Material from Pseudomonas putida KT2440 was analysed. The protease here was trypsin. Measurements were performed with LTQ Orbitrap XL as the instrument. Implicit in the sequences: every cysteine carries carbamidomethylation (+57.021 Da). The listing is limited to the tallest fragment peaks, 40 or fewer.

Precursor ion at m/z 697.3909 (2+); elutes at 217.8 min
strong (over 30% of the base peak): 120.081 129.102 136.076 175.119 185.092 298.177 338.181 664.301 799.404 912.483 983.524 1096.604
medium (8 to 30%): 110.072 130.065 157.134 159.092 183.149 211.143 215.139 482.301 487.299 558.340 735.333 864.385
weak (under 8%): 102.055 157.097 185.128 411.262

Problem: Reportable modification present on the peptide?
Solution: No modification to report.

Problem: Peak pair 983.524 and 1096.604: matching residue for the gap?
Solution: It works out to 113.080, which fits leucine or isoleucine (L/I) (residue mass 113.084).

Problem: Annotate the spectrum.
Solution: 110.072: Imm-H, 157.097: a2, 157.134: internal LA-CO, 159.092: Imm-W, 175.119: y1, 183.149: internal PL-CO, 185.092: b2, 185.128: internal LA, 211.143: internal PL, 298.177: b3, 411.262: b4, 482.301: b5, 799.404: y6, 912.483: y7, 983.524: y8, 1096.604: y9

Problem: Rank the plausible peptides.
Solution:
  SPLLALGMLWHR: 99%

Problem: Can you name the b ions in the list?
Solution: b2, b3, b4 and b5.

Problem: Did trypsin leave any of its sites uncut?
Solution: Missed cleavages: none.

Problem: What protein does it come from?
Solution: Oxidoreductase (PP_5273, Q88CA8), residues 414 to 425.